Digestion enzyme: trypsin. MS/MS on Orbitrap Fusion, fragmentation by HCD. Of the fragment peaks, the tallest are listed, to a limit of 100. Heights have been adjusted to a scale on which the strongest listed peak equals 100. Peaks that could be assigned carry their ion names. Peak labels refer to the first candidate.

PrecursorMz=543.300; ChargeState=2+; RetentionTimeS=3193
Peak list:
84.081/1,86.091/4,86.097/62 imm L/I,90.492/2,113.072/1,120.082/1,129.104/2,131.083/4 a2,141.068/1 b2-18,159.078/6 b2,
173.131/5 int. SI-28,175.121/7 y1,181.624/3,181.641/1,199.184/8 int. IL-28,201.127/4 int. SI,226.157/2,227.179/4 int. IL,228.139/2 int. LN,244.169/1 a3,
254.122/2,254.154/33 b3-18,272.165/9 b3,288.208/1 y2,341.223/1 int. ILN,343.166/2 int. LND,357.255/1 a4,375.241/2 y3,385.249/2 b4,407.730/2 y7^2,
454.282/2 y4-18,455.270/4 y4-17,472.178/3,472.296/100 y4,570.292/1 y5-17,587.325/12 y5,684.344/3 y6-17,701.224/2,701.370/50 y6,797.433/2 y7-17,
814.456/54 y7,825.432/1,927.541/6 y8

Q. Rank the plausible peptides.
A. ASILNDPSIR
ID confidence: firm, 99%

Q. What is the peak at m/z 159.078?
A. m/z 159.078 is identified as b2, representing the first 2 residues (AS), charge 1+.